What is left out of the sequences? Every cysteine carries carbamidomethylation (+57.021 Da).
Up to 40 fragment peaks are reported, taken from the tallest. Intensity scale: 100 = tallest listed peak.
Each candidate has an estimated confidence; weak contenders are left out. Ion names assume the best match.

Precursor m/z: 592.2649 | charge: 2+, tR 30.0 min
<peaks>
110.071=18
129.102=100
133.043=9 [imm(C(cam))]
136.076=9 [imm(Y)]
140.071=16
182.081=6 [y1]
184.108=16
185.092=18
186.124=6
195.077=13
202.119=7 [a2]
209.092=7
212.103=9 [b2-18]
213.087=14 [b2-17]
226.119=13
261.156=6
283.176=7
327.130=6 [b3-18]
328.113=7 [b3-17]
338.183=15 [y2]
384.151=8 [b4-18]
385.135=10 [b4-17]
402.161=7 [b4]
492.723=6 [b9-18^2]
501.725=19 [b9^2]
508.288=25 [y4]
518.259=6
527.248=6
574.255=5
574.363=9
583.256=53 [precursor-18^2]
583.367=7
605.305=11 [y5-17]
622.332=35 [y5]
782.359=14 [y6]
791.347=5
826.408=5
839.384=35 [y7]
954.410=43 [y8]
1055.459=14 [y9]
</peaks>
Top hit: QTDGCNGLRY
Certainty: 0.99
Modified residues: only the fixed ones
Elemental formula: C47H74N16O18S
Precursor mass error: +5.5 ppm
Intensity explained: 58%
Bonds covered: 8 of 9
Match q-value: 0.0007
Protein match: General transcription factor IIH subunit 1 (GTF2H1, P32780)
Position in protein: 177-186
Taxon: Homo sapiens
Measured neutral mass: 1182.515 Da
Residues whose order the peaks leave open: G7-L8

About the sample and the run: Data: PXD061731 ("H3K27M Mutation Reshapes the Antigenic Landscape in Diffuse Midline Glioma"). The sample derives from Homo sapiens. No protease was used to prepare these peptides. These are HCD spectra acquired on Orbitrap Exploris 480.